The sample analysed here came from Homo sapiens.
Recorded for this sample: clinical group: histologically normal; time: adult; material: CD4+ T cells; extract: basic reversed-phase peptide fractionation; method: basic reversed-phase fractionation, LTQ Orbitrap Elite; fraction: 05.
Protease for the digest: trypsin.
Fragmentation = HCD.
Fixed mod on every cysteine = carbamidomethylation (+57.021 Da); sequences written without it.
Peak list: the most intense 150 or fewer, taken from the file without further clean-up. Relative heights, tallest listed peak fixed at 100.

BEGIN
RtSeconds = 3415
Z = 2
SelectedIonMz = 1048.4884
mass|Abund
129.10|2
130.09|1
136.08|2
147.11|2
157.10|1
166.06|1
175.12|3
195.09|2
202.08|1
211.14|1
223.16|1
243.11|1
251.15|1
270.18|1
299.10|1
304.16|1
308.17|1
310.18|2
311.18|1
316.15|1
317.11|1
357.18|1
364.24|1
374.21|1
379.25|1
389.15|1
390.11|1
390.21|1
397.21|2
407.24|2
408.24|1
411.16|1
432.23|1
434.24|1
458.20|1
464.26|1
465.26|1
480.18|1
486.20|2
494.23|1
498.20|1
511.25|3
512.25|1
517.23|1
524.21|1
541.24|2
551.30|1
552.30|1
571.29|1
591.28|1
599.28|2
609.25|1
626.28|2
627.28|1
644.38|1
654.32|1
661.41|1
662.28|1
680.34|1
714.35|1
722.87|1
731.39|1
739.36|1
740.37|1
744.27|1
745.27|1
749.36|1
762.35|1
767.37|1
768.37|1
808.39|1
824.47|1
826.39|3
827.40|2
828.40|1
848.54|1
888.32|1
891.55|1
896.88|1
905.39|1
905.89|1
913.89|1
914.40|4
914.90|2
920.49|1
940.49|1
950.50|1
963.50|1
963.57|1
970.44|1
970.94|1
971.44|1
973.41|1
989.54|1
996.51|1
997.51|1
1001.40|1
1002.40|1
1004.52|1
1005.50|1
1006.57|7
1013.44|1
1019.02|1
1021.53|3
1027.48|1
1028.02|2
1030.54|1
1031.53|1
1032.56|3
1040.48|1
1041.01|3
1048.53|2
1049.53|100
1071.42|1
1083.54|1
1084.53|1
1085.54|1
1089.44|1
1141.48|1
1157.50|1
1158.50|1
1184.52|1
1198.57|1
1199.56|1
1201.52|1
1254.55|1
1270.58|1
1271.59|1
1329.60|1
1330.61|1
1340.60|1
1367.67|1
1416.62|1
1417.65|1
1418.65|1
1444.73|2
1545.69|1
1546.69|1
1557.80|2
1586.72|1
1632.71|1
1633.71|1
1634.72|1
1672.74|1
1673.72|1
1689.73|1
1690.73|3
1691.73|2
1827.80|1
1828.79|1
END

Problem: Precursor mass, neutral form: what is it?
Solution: 2094.962 Da = 2 × (m/z − 1.00728).

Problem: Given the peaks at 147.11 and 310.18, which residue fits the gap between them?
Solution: Observed 163.07, residue mass 163.06, matched to tyrosine (Y).

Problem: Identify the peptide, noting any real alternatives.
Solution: (+43.01)-IIHGSESMDSGISLDNSYK
Estimated probability: 99%
Could also be: none

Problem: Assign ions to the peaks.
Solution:
a1 129.10
y1-NH3 130.09
immonium Y 136.08
y1 147.11
b1 157.10
b2 270.18
DNS-H2O internal 299.10
IHG internal 308.17
y2 310.18
y2 13C 311.18
SLD internal 316.15
DNS internal 317.11
a3 379.25
y3 397.21
b3 407.24
b3 13C 408.24
HGSE internal 411.16
b4 464.26
b4 13C 465.26
y4-NH3 494.23
y4 511.25
y4 13C 512.25
b5 551.30
b5 13C 552.30
y5-NH3 609.25
y5 626.28
y5 13C 627.28
b6 680.34
y6 739.36
b7-H2O 749.36
b7 767.37
b7 13C 768.37
y7-H2O 808.39
y7 826.39
y7 13C 827.40
y7 13C2 828.40
y17-NH3^2 905.39
y17-NH3^2 13C 905.89
y17^2 913.89
y18^2 970.44
y18^2 13C 970.94
y18^2 13C2 971.44
y9 996.51
b9 1013.44
y10 1083.54
y10 13C 1084.53
y10 13C2 1085.54
b11 1157.50
b11 13C 1158.50
y11 1198.57
y11 13C 1199.56
b12 1270.58
b12 13C 1271.59
y12 1329.60
y13 1416.62
y14 1545.69
y14 13C 1546.69
y15 1632.71
y16 1689.73

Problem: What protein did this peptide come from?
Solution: Caspase-3 (CASP3, P42574), residues 20 to 38.

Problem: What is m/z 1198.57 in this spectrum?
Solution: At m/z 1198.57: y11, corresponding to the last 11 residues (DSGISLDNSYK), charge 1+.